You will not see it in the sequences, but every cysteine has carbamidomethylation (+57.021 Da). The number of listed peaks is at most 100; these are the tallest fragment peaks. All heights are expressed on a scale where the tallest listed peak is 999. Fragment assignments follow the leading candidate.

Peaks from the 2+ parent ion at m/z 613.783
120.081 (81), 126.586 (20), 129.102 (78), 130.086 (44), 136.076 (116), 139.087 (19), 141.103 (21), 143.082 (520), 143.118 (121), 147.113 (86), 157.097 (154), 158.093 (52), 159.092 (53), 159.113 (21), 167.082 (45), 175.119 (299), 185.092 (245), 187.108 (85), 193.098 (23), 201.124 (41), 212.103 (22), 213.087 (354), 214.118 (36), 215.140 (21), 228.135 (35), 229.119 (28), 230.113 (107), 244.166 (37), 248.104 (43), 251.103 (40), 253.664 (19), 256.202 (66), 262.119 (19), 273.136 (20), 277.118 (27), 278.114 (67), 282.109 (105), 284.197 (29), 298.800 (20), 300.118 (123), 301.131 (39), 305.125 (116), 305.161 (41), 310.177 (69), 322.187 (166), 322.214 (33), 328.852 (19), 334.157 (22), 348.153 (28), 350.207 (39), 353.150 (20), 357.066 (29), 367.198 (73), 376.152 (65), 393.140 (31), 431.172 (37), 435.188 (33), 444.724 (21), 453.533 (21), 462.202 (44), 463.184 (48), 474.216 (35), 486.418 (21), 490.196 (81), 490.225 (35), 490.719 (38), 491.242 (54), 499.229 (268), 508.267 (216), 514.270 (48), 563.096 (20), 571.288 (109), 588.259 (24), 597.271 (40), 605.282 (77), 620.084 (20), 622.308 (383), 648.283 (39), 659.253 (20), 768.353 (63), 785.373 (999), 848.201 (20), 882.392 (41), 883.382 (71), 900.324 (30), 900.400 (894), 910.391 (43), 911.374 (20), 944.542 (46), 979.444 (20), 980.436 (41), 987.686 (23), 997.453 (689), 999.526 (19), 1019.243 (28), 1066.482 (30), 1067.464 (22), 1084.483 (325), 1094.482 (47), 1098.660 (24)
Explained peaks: 785.373 = y5, 900.400 = y6, 997.453 = y7, 143.082 = b1, 622.308 = y4, 213.087 = internal PD, 1084.483 = y8, 175.119 = y1, 499.229 = y7(2+), 185.092 = internal SP, 508.267 = y3, 322.187 = y2, 157.097 = internal SP-CO, 300.118 = internal SPD, 136.076 = immonium Y, 230.113 = b2, 282.109 = internal SPD-H2O, 120.081 = immonium F, 490.196 = internal PDYN, 605.282 = y4-NH3, 278.114 = internal YN, 376.152 = internal PDY, 768.353 = y5-NH3, 491.242 = y3-NH3, 159.092 = immonium W, 158.093 = y1-NH3, 463.184 = internal SPDY, 167.082 = internal SP-H2O, 305.161 = y2-NH3, 882.392 = y6-H2O, 301.131 = internal NW, 490.719 = y7-NH3(2+), 490.225 = y7-H2O(2+), 393.140 = internal DYN, 1066.482 = y8-H2O, 334.157 = internal WF, 1067.464 = y8-NH3, 212.103 = b2-H2O, 979.444 = y7-H2O, 273.136 = internal NW-CO
Ranked matches:
  (+43.01)-VSPDYNWFR (very high, 99%)
Mods: carbamylation on the N-terminus | Explained intensity: 75% | Source protein: Maspardin (SPG21, Q9NZD8) | Precursor neutral mass: 1225.551 Da | Order not fixed by the main ion series: none

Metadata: The material is from Homo sapiens. Digestion: trypsin. The technique used to fragment the peptides was HCD.